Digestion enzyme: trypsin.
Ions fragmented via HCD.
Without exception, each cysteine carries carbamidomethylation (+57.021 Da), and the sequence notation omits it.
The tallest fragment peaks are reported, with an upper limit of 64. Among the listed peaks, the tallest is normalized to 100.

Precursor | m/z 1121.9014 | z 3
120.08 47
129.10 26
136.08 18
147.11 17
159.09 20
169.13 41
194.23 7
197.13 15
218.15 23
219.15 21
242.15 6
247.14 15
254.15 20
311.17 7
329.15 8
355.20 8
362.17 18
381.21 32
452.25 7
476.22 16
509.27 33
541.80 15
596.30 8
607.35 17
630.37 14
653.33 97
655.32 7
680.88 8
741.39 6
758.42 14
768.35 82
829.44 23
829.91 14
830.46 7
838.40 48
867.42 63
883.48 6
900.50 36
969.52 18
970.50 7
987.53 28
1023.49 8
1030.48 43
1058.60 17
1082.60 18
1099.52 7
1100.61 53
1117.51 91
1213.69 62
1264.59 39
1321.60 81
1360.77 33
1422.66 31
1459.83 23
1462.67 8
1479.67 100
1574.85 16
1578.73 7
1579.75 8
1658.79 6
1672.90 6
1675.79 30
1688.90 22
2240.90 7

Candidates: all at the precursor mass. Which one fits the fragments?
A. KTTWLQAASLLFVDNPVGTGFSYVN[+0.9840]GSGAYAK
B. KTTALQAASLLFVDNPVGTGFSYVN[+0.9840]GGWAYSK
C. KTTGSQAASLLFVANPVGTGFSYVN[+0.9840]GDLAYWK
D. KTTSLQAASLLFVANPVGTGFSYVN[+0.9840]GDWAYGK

A. The number of matched b and y ions is 31 for A, 2 for B, 3 for C and 3 for D.

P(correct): 0.99
Peak annotations: 120.08 [F immonium], 129.10 [y1-H2O], 136.08 [Y immonium], 147.11 [y1], 159.09 [W immonium], 169.13 [int. PV-CO], 197.13 [int. PV], 218.15 [y2], 219.15 [int. FV-CO], 242.15 [int. LQ], 247.14 [int. FV], 254.15 [int. PVG], 311.17 [int. NPV], 329.15 [int. VDN], 355.20 [int. PVGT], 362.17 [int. FVD], 381.21 [y3], 452.25 [y4], 476.22 [int. FVDN], 509.27 [y5], 541.80 [b10-H2O^2+], 596.30 [y6], 607.35 [b11^2+], 630.37 [b5], 653.33 [y7], 680.88 [b12^2+], 741.39 [b6-NH3], 758.42 [b6], 768.35 [y8], 829.44 [b7], 838.40 [y17^2+], 867.42 [y9], 883.48 [b8-NH3], 900.50 [b8], 969.52 [b9-H2O], 970.50 [b9-NH3], 987.53 [b9], 1030.48 [y10], 1082.60 [b10-H2O], 1099.52 [y11-H2O], 1100.61 [b10], 1117.51 [y11], 1213.69 [b11], 1264.59 [y12], 1321.60 [y13], 1360.77 [b12], 1422.66 [y14], 1459.83 [b13], 1462.67 [y15-NH3], 1479.67 [y15], 1574.85 [b14], 1578.73 [y16], 1658.79 [y17-NH3], 1675.79 [y17], 1688.90 [b15]